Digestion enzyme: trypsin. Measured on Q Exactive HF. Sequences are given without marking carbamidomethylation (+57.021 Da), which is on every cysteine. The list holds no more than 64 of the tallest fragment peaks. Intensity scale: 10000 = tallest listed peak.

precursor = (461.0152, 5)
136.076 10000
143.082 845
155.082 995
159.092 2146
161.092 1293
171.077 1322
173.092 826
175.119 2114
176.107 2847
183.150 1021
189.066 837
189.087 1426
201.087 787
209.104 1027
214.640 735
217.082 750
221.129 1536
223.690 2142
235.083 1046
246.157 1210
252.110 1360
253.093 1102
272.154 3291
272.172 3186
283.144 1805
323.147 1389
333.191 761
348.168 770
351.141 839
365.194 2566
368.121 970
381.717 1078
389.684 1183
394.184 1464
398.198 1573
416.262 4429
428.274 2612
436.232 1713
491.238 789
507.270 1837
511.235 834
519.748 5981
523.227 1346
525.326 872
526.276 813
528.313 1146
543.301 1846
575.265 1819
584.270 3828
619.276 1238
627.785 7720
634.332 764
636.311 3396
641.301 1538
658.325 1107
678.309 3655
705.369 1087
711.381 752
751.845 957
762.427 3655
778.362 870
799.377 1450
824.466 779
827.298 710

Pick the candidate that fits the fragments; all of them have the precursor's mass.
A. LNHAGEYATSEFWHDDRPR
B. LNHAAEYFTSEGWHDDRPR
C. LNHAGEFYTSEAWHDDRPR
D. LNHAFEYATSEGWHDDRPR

Option B. b and y ions matched: 11 for A, 19 for B, 11 for C and 15 for D.

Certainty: confident
Assignments: [(136.076, "Y immonium"), (143.082, "internal-AA"), (159.092, "W immonium"), (161.092, "internal-TS-CO"), (171.077, "internal-TS-H2O"), (173.092, "internal-AE-CO"), (175.119, "y1"), (189.087, "internal-TS"), (201.087, "internal-AE"), (209.104, "internal-HA"), (214.640, "y3²⁺"), (217.082, "internal-SE"), (252.110, "internal-NH"), (253.093, "internal-HD"), (272.154, "y4²⁺"), (272.172, "y2"), (323.147, "internal-NHA"), (348.168, "b3-NH3"), (365.194, "b3"), (368.121, "internal-HDD"), (389.684, "y6-NH3²⁺"), (394.184, "internal-NHAA"), (398.198, "y6²⁺"), (428.274, "y3"), (436.232, "b4"), (491.238, "y7²⁺"), (507.270, "b5"), (511.235, "y8-NH3²⁺"), (519.748, "y8²⁺"), (526.276, "y4-NH3"), (543.301, "y4"), (575.265, "y9-H2O²⁺"), (584.270, "y9²⁺"), (627.785, "y10²⁺"), (636.311, "b6"), (641.301, "y5-NH3"), (658.325, "y5"), (678.309, "y11²⁺"), (751.845, "y12²⁺"), (778.362, "y6-NH3"), (799.377, "b7")]